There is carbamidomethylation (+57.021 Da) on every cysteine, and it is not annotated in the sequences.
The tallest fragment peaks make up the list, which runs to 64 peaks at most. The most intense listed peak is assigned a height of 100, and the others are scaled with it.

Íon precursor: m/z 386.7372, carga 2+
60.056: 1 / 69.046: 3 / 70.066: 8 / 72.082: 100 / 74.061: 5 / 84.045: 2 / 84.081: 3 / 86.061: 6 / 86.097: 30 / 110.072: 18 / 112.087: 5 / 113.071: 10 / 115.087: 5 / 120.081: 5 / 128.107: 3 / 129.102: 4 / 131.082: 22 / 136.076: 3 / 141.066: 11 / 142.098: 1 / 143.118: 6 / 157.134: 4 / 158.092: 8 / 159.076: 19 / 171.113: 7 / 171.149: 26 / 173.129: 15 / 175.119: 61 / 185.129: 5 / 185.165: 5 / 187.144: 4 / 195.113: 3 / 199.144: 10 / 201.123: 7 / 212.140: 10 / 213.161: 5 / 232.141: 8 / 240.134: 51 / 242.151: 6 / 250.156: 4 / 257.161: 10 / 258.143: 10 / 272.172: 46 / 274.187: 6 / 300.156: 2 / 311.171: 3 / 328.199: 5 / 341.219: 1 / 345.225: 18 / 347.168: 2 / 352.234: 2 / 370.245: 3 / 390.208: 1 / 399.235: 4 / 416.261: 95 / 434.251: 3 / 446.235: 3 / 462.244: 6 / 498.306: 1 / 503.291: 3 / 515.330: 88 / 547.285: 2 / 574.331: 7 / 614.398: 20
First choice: GTVVAAVR, probability 0.99
Elemental formula: C33H61N11O10; Mass error: -0.6 ppm; Share of listed intensity explained: 73%; Bond coverage: 6 of 7; Measured neutral mass: 771.460 Da; Order not shown by the fragments: G1-T2
Ion assignments:
- y1, 175.119
- y2, 274.187
- y3, 345.225
- y4, 416.261
- y5, 515.330
- y6, 614.398
- b2, 159.076
- b3, 258.143
- y1-17, 158.092
- y2-17, 257.161
- y3-17, 328.199
- y4-17, 399.235
- y5-17, 498.306
- b2-18, 141.066
- b3-18, 240.134
- a2, 131.082
- int. VA-28, 143.118
- int. VA, 171.113
- int. VV-28, 171.149
- int. TV-28, 173.129
- int. VV, 199.144
- int. TV, 201.123
- int. VAA, 242.151
- int. VVAA, 341.219
- imm. V, 72.082
- imm. T, 74.061
- imm. R-17, 112.087

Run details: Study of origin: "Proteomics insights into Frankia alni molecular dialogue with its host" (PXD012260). organism=Frankia alni ACN14a. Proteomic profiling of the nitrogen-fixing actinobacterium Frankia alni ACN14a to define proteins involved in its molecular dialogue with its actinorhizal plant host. Conditions of this sample: strain: ACN14a. Digestion protease: trypsin. Instrument for these spectra: Q Exactive.